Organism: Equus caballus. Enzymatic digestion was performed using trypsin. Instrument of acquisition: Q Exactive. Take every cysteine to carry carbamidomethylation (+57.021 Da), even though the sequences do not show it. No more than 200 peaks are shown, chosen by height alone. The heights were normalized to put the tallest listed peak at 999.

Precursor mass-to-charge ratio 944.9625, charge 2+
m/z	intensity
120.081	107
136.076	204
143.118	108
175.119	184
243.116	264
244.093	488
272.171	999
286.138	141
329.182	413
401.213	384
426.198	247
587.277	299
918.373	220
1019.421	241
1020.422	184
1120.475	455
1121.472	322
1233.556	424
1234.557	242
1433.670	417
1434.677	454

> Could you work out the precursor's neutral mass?
1887.910 Da [(m/z − 1.00728) × 2].

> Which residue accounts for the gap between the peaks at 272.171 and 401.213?
Observed difference: 129.042. Matching residue: glutamate (E). Residue mass: 129.043.

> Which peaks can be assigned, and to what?
y1 at 175.119, y2 at 272.171, y3 at 401.213, y5 at 587.277, y8 at 918.373, y9 at 1019.421, y10 at 1120.475, y11 at 1233.556, y13 at 1433.670, b3 at 244.093, internal-DGL at 286.138, y9 iso1 at 1020.422, y10 iso1 at 1121.472, y11 iso1 at 1234.557, y13 iso1 at 1434.677

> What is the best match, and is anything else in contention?
ADGLVSLLTTSEDADEPR - 0.99

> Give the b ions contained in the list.
b3.